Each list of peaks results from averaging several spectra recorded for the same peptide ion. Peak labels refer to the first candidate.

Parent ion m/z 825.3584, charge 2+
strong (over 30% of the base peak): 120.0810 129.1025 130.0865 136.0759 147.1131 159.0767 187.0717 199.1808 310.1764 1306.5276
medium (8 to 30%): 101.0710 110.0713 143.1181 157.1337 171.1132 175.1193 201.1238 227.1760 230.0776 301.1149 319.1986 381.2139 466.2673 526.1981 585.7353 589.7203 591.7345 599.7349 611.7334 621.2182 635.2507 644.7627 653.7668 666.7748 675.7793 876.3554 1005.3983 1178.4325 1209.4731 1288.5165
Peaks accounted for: 147.1131 = y1 +K | 310.1764 = y2 +Y | 381.2139 = y3 +A | 675.7793 = y11++ | 187.0717 = b2 +DA | 129.1025 = y1-H2O | 130.0865 = y1-NH3 | 666.7748 = y11-H2O++ | 159.0767 = a2 | 101.0710 = imm. Q | 120.0810 = imm. F | 136.0759 = imm. Y
Rank 1: DALPTEEEQFAAYK, carrying a potassium ion in place of a proton (+37.956 Da) at an undetermined site
How sure: 0.90
Protein: Phosphoenolpyruvate-protein phosphotransferase (ptsI, P08839) | Organism: Escherichia coli

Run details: The analysed material came from Escherichia coli. The fragmentation method was HCD.